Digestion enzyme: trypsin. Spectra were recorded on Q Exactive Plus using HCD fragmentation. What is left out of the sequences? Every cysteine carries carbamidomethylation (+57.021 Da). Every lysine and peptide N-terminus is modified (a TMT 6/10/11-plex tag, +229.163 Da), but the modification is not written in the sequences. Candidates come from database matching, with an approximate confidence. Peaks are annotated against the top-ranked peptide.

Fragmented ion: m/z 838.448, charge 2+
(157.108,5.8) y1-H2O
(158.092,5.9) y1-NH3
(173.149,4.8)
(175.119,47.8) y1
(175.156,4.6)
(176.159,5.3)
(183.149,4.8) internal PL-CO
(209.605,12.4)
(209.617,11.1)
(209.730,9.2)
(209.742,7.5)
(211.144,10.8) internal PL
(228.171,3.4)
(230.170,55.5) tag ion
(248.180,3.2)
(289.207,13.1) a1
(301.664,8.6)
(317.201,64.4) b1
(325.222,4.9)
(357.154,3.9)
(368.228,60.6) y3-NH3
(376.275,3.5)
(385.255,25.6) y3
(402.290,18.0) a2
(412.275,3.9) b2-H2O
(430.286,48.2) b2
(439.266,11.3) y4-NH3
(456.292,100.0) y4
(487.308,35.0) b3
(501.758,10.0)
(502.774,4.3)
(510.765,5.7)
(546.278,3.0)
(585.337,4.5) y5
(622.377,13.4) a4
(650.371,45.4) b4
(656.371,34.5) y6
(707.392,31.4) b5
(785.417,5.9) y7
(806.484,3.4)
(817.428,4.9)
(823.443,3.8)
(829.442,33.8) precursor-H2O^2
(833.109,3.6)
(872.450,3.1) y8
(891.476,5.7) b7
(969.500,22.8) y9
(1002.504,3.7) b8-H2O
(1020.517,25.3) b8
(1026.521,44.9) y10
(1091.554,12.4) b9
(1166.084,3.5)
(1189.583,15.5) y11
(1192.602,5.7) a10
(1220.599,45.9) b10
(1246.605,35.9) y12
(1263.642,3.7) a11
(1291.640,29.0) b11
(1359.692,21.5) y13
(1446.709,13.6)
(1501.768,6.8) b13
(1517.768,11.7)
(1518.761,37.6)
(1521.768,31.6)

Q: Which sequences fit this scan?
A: SLGYGPSEAEAPLR - firm

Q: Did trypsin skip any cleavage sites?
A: The peptide contains none.

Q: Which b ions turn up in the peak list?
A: b1, b2, b3, b4, b5, b7, b8, b9, b10, b11 and b13.